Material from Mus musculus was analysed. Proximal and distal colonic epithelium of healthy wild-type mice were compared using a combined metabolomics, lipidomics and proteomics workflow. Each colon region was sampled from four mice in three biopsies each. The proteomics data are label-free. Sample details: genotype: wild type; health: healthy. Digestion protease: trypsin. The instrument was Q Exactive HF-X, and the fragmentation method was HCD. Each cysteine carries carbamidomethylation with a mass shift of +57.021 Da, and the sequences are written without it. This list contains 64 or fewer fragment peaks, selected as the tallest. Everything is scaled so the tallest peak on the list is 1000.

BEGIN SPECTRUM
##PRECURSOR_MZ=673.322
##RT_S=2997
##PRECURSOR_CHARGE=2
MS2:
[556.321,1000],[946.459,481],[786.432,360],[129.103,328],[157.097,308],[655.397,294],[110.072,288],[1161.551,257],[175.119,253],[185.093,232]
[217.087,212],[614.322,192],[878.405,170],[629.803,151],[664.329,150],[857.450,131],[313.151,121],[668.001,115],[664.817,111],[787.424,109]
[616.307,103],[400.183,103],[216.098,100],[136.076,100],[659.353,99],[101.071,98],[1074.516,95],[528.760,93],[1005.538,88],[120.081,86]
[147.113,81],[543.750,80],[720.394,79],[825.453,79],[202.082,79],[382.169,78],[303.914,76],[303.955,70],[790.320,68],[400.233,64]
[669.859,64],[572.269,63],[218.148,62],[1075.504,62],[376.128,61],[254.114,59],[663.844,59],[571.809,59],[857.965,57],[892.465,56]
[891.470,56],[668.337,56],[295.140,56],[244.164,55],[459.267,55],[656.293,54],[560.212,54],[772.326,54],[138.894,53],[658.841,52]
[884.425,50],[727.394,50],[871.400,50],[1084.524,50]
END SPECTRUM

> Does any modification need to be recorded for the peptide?
The answer is no.

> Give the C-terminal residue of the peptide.
That is arginine (R).

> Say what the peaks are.
  101.071 Q immonium
  157.097 a2
  175.119 y1
  185.093 b2
  216.098 int SQ
  254.114 b3-H2O
  295.140 int PSQ-H2O
  313.151 int PSQ
  376.128 int SQC
  382.169 b4-H2O
  400.183 b4
  459.267 y4
  556.321 y5
  560.212 b5
  572.269 y10-H2O^2
  629.803 y11^2
  655.397 y6
  664.817 p-NH3^2
  786.432 y7
  790.320 b7
  946.459 y8
  1074.516 y9
  1161.551 y10

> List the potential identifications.
SPSQCMVPANVR (0.99)

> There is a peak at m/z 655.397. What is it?
m/z 655.397 is labelled y6, which refers to the last 6 residues (VPANVR), charge 1+.

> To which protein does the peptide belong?
Trefoil factor 3 (Tff3, Q62395), residues 29 to 40.

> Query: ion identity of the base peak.
What appears at m/z 556.321 is y5, namely the last 5 residues (PANVR), charge 1+.

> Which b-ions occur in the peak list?
b2, b4, b5 and b7.